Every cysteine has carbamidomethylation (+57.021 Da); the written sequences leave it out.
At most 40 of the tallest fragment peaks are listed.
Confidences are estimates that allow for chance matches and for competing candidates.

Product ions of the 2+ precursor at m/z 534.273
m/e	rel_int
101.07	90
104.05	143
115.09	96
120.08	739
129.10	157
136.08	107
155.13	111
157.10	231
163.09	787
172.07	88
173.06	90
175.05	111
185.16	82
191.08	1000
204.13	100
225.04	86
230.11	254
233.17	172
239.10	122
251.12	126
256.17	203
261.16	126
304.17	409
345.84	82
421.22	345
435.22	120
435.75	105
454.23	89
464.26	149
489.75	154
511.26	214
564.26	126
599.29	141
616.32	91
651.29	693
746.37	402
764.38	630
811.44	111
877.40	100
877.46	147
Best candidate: [Carbamyl]-FLLSESGSGK, high, 99%
Mods: carbamylation on the N-terminus; Monoisotopic mass: 1066.5295 Da; Intensity explained: 58%; Backbone bonds with an ion: 6 of 9; Protein: Hexokinase-1 (HK1, P19367); Position in protein: 442-451; Organism: Homo sapiens
Peaks accounted for: {"b(1)": 191.08, "a(1)": 163.09, "imm(F)": 120.08, "y(7)": 651.29, "y(8)": 764.38, "b(2)": 304.17, "y(8)-H2O": 746.37, "y(1)-H2O": 129.10, "y(9)": 877.46, "y(6)": 564.26, "y(5)": 435.22, "y(2)": 204.13}

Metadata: The sample was prepared from Homo sapiens. Enzyme: trypsin. Frag. method: HCD.